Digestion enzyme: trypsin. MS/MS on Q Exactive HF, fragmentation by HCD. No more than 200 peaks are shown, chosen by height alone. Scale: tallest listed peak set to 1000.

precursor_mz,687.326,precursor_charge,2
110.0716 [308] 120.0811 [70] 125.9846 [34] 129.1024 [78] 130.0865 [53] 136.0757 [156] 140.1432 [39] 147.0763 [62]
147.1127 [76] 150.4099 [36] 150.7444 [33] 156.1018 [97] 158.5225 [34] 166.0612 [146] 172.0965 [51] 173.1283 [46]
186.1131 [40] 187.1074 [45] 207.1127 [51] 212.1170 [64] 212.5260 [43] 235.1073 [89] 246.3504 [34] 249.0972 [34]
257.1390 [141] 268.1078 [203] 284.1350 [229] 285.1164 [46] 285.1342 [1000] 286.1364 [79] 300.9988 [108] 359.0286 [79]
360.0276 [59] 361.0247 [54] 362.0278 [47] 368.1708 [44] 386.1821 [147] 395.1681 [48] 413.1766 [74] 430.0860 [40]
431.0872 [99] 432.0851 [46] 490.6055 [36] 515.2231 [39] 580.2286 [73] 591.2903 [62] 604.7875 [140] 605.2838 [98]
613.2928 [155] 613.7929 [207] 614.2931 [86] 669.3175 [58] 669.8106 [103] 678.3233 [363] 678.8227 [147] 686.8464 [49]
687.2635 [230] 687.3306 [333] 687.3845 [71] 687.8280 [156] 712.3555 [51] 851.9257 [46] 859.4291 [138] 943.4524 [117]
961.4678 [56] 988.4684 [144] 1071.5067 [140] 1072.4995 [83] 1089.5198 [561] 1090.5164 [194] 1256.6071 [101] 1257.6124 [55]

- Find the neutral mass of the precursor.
  Neutral mass = 2 × (m/z − 1.00728) = 1372.637 Da.

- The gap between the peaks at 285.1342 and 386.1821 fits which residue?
  The distance between the peaks is 101.0479, which fits the residue mass of threonine (T), 101.0477.

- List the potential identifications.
  FHTEFVK[Lactyl]EHQ 90%

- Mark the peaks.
  imm H	110.07
imm F	120.08
y1+	147.08
a2+	257.14
y2+	284.14
b2+	285.13
b2+ isotope	286.14
b3-H2O+	368.17
b3+	386.18
y3-H2O+	395.17
y3+	413.18
b4+	515.22
y9-H2O++	604.79
y9-H2O++ isotope	605.28
y4+	613.29
y9++	613.79
y9++ isotope	614.29
prec-H2O++	678.32
prec-H2O++ isotope	678.82
prec++	687.33
prec++ isotope	687.83
y5+	712.36
y6+	859.43
b7+	961.47
y7+	988.47
y8-H2O+	1071.51
y8+	1089.52
y8+ isotope	1090.52

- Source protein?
  alanine transaminase (LOC113203481, A0A9C6XR38, Frankliniella occidentalis), residues 413 to 422; it is shared, with other genes numbering 1.